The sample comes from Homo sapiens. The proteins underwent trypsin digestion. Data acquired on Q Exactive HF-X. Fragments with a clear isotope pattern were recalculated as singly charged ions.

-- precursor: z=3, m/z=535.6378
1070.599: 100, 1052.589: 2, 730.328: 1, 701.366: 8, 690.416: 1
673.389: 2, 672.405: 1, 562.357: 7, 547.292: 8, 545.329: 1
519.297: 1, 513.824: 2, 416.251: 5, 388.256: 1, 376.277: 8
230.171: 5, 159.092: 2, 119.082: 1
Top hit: (tmt)-WMPGITQWK(tmt)
Estimated confidence: secure, 99%
Next best: nothing close
Chemical formula: C71[13C]8H119N15[15N]2O16S
Calculated mass: 1603.8951 Da
Explained intensity: 33%
Bonds covered: 6 of 8
Protein: RNA cytosine C(5)-methyltransferase NSUN2 (NSUN2, Q08J23)
Measured neutral mass: 1603.892 Da
Ion assignments: 376.277 = y1, 562.357 = y2, 690.416 = y3, 416.251 = b1, 547.292 = b2, 701.366 = b4, 545.329 = y2-NH3, 672.405 = y3-H2O, 673.389 = y3-NH3, 388.256 = a1, 519.297 = a2, 159.092 = W immonium, 230.171 = tag ion